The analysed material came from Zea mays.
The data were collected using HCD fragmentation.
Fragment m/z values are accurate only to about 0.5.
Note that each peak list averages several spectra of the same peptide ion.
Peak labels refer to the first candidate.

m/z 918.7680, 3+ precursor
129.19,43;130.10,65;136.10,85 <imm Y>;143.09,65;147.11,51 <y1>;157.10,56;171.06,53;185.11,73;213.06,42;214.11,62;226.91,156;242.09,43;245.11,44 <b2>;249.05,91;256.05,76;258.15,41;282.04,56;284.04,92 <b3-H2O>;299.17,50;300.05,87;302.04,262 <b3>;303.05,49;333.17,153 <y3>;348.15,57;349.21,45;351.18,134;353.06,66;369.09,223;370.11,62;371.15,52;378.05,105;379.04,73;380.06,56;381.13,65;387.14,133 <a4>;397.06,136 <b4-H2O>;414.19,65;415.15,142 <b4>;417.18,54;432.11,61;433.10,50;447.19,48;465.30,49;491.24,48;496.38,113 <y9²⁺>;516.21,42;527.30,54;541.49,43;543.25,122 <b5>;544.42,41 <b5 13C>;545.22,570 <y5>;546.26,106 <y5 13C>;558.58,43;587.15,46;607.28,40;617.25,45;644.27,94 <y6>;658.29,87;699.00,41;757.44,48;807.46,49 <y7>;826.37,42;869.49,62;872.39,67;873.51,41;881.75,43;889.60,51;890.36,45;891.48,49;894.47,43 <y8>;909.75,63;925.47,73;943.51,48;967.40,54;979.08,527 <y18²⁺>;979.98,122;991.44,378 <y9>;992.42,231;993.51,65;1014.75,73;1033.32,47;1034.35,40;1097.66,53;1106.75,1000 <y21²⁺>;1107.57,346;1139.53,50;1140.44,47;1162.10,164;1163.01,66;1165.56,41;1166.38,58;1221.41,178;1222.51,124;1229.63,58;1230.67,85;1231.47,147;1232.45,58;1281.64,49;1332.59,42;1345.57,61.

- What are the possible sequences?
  {"EDGLQPSAPPHAVDAYDPSYVPDSVK": "firm"}

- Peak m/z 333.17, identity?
  The ion y3 accounts for m/z 333.17: the last 3 residues (SVK), charge 1+.

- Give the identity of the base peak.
  Peak at m/z 1106.75, assigned y21²⁺: the last 21 residues (PSAPPHAVDAYDPSYVPDSVK), charge 2+.

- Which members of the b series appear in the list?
  b2, b3, b4 and b5.

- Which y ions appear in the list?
  y1, y3, y5, y6, y7, y8, y9, y18 and y21.